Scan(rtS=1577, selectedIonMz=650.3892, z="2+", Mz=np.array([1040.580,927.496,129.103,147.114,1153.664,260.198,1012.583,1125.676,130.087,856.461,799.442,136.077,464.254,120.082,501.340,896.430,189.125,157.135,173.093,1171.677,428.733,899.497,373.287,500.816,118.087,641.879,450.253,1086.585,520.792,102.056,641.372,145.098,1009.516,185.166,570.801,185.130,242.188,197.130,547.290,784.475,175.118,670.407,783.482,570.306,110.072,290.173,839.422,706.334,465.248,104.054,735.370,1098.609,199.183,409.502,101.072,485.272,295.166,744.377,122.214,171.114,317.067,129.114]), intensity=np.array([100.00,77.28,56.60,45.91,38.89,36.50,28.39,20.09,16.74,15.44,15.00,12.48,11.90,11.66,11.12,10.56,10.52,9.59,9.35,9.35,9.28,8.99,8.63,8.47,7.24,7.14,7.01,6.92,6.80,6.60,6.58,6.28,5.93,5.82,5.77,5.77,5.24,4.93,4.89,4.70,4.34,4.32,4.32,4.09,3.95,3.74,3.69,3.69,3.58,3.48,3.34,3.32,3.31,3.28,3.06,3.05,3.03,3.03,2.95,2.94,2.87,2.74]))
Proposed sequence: AIDRTLEGALLK (firm, 99%)
Monoisotopic mass: 1298.7558 Da | Error: +6.2 ppm | Bonds covered: 7 of 11 | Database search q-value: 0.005
Explained peaks:
ion	m/z
y(1)+	147.114
y(2)+	260.198
y(3)+	373.287
y(5)+	501.340
y(9)++	500.816
b(2)+	185.130
b(7)+	799.442
b(8)+	856.461
b(8)++	428.733
b(9)+	927.496
b(9)++	464.254
b(10)+	1040.580
b(10)++	520.792
b(11)+	1153.664
y(1)-H2O+	129.103
y(1)-NH3+	130.087
y(2)-H2O+	242.188
y(10)-NH3+	1098.609
b(8)-NH3+	839.422
a(2)+	157.135
a(9)+	899.497
a(10)+	1012.583
a(11)+	1125.676
parent-NH3++	641.879
immonium E	102.056
immonium R	129.114

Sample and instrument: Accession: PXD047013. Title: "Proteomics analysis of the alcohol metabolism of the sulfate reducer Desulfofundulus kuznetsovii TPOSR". Sampled organism(s): Desulfofundulus sp. TPOSR. Recorded for this sample: strain: TPOSR (DSM 110707); genome: GCF_011393055.1; material: cells; treatment: methanol (20 mM) as electron donor; time: mid-exponential phase. For digestion, trypsin was used. Precursors were fragmented using HCD; instrument: Orbitrap Exploris 480.